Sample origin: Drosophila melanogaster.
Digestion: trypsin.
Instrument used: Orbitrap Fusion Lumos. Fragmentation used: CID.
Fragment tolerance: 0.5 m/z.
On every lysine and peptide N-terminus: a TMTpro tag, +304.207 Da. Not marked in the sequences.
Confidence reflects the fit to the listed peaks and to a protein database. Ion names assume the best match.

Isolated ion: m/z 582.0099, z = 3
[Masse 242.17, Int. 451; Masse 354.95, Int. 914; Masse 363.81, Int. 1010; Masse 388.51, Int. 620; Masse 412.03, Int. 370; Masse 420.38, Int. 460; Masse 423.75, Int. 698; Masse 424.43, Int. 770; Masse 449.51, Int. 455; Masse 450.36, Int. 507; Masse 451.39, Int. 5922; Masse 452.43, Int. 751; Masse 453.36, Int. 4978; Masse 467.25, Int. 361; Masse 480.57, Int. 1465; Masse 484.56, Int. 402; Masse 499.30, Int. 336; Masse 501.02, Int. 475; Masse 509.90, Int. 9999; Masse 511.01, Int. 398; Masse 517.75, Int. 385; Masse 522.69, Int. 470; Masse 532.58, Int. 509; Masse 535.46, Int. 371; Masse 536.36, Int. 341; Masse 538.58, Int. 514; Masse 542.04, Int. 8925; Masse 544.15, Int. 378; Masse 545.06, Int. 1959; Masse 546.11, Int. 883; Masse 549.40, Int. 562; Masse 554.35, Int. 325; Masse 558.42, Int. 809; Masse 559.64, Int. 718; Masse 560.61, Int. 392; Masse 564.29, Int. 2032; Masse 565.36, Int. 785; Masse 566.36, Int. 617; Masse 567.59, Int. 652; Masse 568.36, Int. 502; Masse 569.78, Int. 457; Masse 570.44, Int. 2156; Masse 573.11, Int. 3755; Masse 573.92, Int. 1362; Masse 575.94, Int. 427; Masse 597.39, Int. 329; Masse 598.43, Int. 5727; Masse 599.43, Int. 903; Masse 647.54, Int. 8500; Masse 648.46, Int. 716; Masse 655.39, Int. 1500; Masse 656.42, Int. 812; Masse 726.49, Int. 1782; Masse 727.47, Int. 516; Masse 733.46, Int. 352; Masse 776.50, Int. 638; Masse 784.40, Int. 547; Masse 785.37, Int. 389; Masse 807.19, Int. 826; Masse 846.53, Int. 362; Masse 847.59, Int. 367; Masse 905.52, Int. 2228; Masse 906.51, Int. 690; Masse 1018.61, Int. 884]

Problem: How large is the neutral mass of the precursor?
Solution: 1743.008 Da, obtained as 3 × (m/z − 1.00728).

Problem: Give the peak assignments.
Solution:
451.39 y1
598.43 y2
726.49 y3
363.81 y3(2+)
420.38 y4(2+)
535.46 b2
776.50 b4
905.52 b5
453.36 b5(2+)
1018.61 b6
509.90 b6(2+)
647.54 b8(2+)
452.43 y1 M+1
599.43 y2 M+1
727.47 y3 M+1
906.51 b5 M+1

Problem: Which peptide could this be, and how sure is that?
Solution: TELQELQFK [confident]

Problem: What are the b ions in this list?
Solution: b2, b4, b5, b6 and b8.